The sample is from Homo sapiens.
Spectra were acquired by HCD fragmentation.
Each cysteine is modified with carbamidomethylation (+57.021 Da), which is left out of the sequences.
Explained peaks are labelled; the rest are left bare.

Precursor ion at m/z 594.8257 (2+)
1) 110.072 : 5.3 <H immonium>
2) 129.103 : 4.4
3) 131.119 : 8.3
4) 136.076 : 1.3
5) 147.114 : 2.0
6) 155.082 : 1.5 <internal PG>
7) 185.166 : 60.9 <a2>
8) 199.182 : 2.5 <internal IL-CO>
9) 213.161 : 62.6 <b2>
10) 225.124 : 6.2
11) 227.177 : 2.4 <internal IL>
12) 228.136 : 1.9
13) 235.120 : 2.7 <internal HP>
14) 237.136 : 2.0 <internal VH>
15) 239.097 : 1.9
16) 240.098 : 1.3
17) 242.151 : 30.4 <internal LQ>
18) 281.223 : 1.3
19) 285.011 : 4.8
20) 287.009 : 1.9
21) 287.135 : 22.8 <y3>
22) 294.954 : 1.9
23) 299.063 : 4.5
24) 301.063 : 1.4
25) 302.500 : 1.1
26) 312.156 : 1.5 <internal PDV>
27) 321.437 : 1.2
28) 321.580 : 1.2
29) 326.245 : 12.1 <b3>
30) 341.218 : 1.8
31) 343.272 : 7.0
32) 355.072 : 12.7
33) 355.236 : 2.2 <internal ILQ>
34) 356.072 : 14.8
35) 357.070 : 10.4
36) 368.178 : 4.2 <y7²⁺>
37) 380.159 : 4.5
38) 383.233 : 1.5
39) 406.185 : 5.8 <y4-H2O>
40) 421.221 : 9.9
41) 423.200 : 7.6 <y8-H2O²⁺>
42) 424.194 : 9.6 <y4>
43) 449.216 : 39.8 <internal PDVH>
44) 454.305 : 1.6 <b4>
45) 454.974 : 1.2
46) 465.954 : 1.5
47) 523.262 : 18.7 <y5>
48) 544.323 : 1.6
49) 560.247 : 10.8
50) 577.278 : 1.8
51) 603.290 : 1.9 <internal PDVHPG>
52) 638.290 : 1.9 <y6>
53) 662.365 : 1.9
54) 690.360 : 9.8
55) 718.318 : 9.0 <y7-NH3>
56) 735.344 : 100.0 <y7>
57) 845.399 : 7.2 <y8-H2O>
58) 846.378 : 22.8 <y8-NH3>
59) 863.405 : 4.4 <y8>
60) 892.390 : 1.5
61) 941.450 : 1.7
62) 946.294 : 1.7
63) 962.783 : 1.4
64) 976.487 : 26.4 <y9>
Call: VILQPDVHPGN
Conf.: 0.99
Mods: none
Elemental formula: C53H85N15O16
Theoretical neutral mass: 1187.6299 Da
Intensity explained: 77%
Bond coverage: 7 of 10
Source protein: SUN domain-containing protein 2 (SUN2, Q9UH99)
Order not shown by the fragments: V1-I2, P9-N11